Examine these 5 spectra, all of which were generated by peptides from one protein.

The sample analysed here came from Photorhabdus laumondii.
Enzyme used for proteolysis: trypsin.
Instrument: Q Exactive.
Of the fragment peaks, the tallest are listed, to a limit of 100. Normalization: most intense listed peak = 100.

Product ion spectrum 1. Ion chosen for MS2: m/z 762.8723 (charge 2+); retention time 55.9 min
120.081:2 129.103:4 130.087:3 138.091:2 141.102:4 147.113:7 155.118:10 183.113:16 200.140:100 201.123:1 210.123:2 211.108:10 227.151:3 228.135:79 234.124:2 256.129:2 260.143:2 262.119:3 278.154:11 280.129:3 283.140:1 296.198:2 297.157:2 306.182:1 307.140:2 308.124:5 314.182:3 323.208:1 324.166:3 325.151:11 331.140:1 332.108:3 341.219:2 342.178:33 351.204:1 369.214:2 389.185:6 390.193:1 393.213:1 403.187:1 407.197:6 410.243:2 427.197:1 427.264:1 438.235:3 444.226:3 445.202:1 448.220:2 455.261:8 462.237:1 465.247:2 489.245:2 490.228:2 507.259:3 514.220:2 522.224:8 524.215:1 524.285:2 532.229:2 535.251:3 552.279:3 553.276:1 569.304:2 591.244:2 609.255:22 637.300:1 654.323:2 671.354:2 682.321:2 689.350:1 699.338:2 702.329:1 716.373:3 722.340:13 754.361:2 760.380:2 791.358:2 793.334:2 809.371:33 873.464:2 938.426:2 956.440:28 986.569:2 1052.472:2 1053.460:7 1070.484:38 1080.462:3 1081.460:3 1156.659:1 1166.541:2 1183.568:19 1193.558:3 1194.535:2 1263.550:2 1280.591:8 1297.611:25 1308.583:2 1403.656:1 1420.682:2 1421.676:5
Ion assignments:
mz,ion
147.113,y1
278.154,y2
407.197,y3
522.224,y4
609.255,y5
722.340,y6
809.371,y7
956.440,y8
1070.484,y9
1183.568,y10
1297.611,y11
228.135,b2
342.178,b3
455.261,b4
569.304,b5
716.373,b6
129.103,y1-H2O
130.087,y1-NH3
260.143,y2-H2O
389.185,y3-H2O
591.244,y5-H2O
791.358,y7-H2O
938.426,y8-H2O
1052.472,y9-H2O
1053.460,y9-NH3
1166.541,y10-NH3
1280.591,y11-NH3
210.123,b2-H2O
211.108,b2-NH3
324.166,b3-H2O
325.151,b3-NH3
438.235,b4-NH3
552.279,b5-NH3
200.140,a2
314.182,a3
427.264,a4
754.361,parent-NH3++
183.113,int. SL-H2O
201.123,int. SL
234.124,int. NF-CO
262.119,int. NF
332.108,int. SDE
341.219,int. LNL
403.187,int. SLSD
462.237,int. LNFS
489.245,int. NLNF
120.081,immonium F
390.193,y3-H2O isotope
553.276,b5-NH3 isotope
Suggested sequence: NLNLNFSLSDEMK
Confidence: 99%

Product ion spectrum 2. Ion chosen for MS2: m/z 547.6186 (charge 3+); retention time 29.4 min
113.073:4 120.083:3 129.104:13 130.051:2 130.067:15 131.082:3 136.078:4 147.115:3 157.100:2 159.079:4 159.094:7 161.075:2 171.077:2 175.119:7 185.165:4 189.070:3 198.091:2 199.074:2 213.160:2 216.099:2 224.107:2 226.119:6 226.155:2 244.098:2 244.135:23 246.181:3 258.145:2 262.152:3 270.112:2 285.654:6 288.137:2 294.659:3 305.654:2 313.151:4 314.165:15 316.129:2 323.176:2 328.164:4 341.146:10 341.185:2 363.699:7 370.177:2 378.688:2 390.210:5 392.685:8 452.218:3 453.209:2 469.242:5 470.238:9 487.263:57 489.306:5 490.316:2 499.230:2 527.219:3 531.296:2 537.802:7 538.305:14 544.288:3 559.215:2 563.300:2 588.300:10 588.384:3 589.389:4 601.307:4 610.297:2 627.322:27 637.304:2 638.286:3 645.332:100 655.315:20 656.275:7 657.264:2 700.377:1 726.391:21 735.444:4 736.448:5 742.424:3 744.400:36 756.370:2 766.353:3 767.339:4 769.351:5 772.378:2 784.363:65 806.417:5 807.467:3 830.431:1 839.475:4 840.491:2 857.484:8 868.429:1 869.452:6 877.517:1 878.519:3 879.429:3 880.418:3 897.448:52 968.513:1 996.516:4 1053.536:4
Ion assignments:
mz,ion
175.119,y1
262.152,y2
390.210,y3
487.263,y4
244.135,y4++
294.659,y5++
645.332,y6
744.400,y7
857.484,y8
226.155,b2
341.185,b3
469.242,b4
655.315,b5
328.164,b5++
784.363,b6
392.685,b6++
897.448,b7
996.516,b8
1053.536,b9
470.238,y4-NH3
285.654,y5-H2O++
627.322,y6-H2O
314.165,y6-H2O++
726.391,y7-H2O
363.699,y7-H2O++
839.475,y8-H2O
968.513,y9-H2O
452.218,b4-NH3
226.119,b4-H2O++
637.304,b5-H2O
766.353,b6-H2O
767.339,b6-NH3
879.429,b7-H2O
880.418,b7-NH3
756.370,a6
869.452,a7
129.104,int. VG-CO
131.082,int. GT-CO
157.100,int. VG
159.079,int. GT
185.165,int. IV-CO
198.091,int. QS-H2O
213.160,int. IV
216.099,int. QS
258.145,int. VGT
288.137,int. WE-CO
313.151,int. PQS
316.129,int. WE
341.146,int. PDQ
527.219,int. PDQW
559.215,int. DQWE
656.275,int. PDQWE
769.351,int. PDQWEI
159.094,immonium W
840.491,y8-H2O isotope
Suggested sequence: KPDQWEIVGTPQSR
Confidence: 99%

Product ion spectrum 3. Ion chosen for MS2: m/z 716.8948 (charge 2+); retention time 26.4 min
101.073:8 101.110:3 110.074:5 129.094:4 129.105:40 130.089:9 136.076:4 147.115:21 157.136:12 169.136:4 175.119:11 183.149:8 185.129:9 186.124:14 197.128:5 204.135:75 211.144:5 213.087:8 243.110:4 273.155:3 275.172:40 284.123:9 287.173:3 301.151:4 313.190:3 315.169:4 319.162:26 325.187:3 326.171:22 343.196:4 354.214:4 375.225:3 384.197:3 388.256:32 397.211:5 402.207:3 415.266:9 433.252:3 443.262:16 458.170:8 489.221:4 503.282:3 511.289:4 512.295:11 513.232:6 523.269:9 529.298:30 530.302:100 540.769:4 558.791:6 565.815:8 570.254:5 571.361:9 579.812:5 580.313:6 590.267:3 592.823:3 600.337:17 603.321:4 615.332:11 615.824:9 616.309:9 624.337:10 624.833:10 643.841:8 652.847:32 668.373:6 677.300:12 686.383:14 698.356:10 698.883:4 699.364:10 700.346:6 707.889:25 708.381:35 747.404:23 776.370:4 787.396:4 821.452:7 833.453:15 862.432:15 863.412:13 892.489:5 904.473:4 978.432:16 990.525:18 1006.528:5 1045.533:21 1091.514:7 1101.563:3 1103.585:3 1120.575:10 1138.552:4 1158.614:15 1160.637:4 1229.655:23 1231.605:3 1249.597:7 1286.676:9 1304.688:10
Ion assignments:
mz,ion
147.115,y1
204.135,y2
275.172,y3
388.256,y4
503.282,y5
600.337,y6
747.404,y7
862.432,y8
990.525,y9
1160.637,y11
624.337,y12++
1304.688,y13
652.847,y13++
186.124,b2
273.155,b3
443.262,b5
571.361,b6
686.383,b7
833.453,b8
1045.533,b10
523.269,b10++
1158.614,b11
579.812,b11++
1229.655,b12
615.332,b12++
1286.676,b13
643.841,b13++
129.105,y1-H2O
130.089,y1-NH3
615.824,y12-NH3++
668.373,b7-H2O
101.110,a1
415.266,a5
707.889,parent-H2O++
708.381,parent-NH3++
157.136,int. LA-CO
185.129,int. LA
213.087,int. PD
315.169,int. GSGI
326.171,int. PDL
397.211,int. PDLA
580.313,b11++ isotope
624.833,y12++ isotope
Suggested sequence: KGSGIKDFPDLAGK
Confidence: 99%

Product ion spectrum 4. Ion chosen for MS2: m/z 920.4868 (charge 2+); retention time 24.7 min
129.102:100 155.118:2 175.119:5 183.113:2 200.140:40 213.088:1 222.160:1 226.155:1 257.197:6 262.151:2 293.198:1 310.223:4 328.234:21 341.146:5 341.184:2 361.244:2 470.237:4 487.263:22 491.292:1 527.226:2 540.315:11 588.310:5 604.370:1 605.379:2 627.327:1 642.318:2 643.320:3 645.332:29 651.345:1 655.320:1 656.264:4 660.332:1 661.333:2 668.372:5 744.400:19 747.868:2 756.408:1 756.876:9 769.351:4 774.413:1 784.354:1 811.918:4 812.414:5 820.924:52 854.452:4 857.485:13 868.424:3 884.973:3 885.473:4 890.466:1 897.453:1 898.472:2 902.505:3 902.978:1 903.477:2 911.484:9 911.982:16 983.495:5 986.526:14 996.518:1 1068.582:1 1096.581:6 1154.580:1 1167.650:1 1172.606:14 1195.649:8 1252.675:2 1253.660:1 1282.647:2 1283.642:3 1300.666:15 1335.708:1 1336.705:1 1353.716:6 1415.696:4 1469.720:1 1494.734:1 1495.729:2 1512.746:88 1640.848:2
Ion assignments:
mz,ion
175.119,y1
262.151,y2
487.263,y4
588.310,y5
645.332,y6
744.400,y7
857.485,y8
986.526,y9
1172.606,y10
1300.666,y11
1415.696,y12
1512.746,y13
756.876,y13++
1640.848,y14
820.924,y14++
884.973,y15++
200.140,b2
328.234,b3
540.315,b5
668.372,b6
854.452,b7
983.495,b8
1096.581,b9
1195.649,b10
1252.675,b11
1353.716,b12
470.237,y4-NH3
627.327,y6-H2O
1282.647,y11-H2O
1283.642,y11-NH3
642.318,y11-NH3++
1494.734,y13-H2O
1495.729,y13-NH3
747.868,y13-H2O++
811.918,y14-H2O++
812.414,y14-NH3++
183.113,b2-NH3
310.223,b3-H2O
651.345,b6-NH3
1335.708,b12-H2O
1068.582,a9
1167.650,a10
911.484,parent-H2O++
911.982,parent-NH3++
213.088,int. PD
226.155,int. KP
257.197,int. KK
341.146,int. PDQ
341.184,int. KPD
527.226,int. PDQW
656.264,int. PDQWE
769.351,int. PDQWEI
885.473,y15++ isotope
1253.660,b11 isotope
1336.705,b12-H2O isotope
Suggested sequence: AKKPDQWEIVGTPQSR
Confidence: 99%

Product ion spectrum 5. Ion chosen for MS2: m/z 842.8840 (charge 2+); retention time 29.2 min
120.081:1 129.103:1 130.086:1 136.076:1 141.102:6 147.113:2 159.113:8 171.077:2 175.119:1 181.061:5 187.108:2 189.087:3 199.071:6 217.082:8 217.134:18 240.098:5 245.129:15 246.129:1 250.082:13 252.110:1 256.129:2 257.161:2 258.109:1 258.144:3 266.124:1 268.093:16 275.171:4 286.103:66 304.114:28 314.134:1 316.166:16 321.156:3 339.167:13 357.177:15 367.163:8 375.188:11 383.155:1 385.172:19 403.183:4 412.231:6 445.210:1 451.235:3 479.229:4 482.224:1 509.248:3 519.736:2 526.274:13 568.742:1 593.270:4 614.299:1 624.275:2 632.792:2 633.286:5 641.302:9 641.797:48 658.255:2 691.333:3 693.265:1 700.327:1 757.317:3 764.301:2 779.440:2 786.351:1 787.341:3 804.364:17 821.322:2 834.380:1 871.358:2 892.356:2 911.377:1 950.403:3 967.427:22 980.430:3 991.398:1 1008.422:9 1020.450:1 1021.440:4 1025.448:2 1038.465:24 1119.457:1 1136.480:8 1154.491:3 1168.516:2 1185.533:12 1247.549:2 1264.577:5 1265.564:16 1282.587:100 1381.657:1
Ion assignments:
mz,ion
147.113,y1
275.171,y2
412.231,y3
526.274,y4
641.302,y5
804.364,y6
967.427,y7
1038.465,y8
519.736,y8++
1185.533,y9
593.270,y9++
1282.587,y10
641.797,y10++
1381.657,y11
691.333,y11++
217.082,b2
304.114,b3
403.183,b4
129.103,y1-H2O
130.086,y1-NH3
257.161,y2-H2O
258.144,y2-NH3
509.248,y4-NH3
624.275,y5-NH3
786.351,y6-H2O
787.341,y6-NH3
950.403,y7-NH3
1020.450,y8-H2O
1021.440,y8-NH3
1168.516,y9-NH3
1264.577,y10-H2O
1265.564,y10-NH3
632.792,y10-H2O++
633.286,y10-NH3++
199.071,b2-H2O
286.103,b3-H2O
385.172,b4-H2O
482.224,b5-H2O
700.327,b7-H2O
189.087,a2
375.188,a4
159.113,int. SV-CO
187.108,int. SV
217.134,int. PF-CO
245.129,int. PF
252.110,int. NH
266.124,int. HQ
316.166,int. PFA
479.229,int. PFAY
757.317,int. PFAYYD
120.081,immonium F
136.076,immonium Y
246.129,int. PF isotope
Suggested sequence: ESSVPFAYYDNHQK
Confidence: 99%

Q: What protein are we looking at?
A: Glutamate/aspartate ABC transporter substrate-binding protein (GPY51_11870, A0A6L9JJC4).

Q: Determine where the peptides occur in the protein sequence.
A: ESSVPFAYYDNHQK (43-56), KGSGIKDFPDLAGK (136-149), AKKPDQWEIVGTPQSR (211-226), KPDQWEIVGTPQSR (213-226), NLNLNFSLSDEMK (273-285).

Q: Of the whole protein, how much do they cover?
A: 19% of the sequence (57 out of 297 residues).